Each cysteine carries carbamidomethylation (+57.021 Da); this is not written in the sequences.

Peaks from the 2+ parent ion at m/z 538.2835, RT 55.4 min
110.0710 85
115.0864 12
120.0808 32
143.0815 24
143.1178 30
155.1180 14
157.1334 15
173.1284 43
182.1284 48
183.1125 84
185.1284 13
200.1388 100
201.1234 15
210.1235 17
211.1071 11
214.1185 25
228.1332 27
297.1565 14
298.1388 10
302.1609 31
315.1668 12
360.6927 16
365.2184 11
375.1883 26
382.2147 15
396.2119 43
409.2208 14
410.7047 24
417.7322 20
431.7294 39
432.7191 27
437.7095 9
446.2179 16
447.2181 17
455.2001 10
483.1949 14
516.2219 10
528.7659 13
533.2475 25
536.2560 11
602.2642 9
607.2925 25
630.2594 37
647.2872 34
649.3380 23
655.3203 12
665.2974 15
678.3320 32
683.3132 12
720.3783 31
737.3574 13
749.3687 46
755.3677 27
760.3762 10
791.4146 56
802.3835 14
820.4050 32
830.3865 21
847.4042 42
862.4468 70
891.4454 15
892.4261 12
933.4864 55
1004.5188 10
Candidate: AAAAAGTATSQR [40%] or AAAAAAAKMDGK [20%]
The evidence is split between these peptides.
Observed mass: 1074.552 Da
Peak labels, taking the likeliest candidate: 115.0864 is a2, 143.0815 is b2, 214.1185 is b3, 360.6927 is y7^2+, 396.2119 is y8^2+, 431.7294 is y9^2+, 720.3783 is y7, 755.3677 is b10-18, 791.4146 is y8, 862.4468 is y9, 933.4864 is y10, 1004.5188 is y11

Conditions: The sample was prepared from Mus musculus. The sample: strain: Flp-In T-REx 293; material: cells; genotype: TBLR1 knockout; treatment: bait: wild-type TBLR1-mCherry. Protein digestion was performed with trypsin. Fragment ions were generated by HCD.